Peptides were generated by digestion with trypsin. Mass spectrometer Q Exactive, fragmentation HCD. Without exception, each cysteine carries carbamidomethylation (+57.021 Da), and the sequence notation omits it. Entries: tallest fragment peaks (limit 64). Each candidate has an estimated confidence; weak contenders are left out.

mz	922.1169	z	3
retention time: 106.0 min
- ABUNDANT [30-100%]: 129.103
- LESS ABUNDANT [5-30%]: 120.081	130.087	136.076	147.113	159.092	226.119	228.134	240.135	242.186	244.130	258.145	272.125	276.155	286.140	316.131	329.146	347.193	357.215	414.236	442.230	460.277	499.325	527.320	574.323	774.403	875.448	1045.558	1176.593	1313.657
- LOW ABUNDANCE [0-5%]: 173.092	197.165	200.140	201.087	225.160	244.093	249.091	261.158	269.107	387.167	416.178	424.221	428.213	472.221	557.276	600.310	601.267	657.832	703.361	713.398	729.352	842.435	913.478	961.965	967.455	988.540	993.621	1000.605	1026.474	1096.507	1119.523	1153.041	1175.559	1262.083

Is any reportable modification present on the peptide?
The answer is no.

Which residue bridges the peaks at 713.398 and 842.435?
gap=129.037; residue=glutamate (E); residue mass=129.043

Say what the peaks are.
* 120.081 = F immonium
* 129.103 = y1-H2O
* 130.087 = y1-NH3
* 136.076 = Y immonium
* 147.113 = y1
* 159.092 = W immonium
* 173.092 = internal TA
* 200.140 = internal NI-CO
* 201.087 = internal EA
* 225.160 = b2-NH3
* 228.134 = internal NI
* 242.186 = b2
* 244.093 = internal EN
* 244.130 = internal KD
* 258.145 = y2-H2O
* 269.107 = internal HM
* 276.155 = y2
* 286.140 = internal DGL
* 316.131 = internal WE
* 347.193 = y3
* 357.215 = b3
* 387.167 = internal WEA
* 414.236 = b4
* 416.178 = internal TAEN
* 428.213 = internal AENI
* 460.277 = y4
* 472.221 = internal DGLW
* 499.325 = a5
* 527.320 = b5
* 574.323 = y5
* 703.361 = y6
* 713.398 = b6
* 774.403 = y7
* 842.435 = b7
* 875.448 = y8
* 913.478 = b8
* 961.965 = y17 2+
* 988.540 = y9
* 1026.474 = y18 2+
* 1045.558 = y10
* 1119.523 = y19 2+
* 1153.041 = b20 2+
* 1176.593 = y11
* 1262.083 = y22 2+
* 1313.657 = y12

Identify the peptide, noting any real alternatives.
  IKDGLWEAFNNYHMGITAENIAEK: near certain, 99%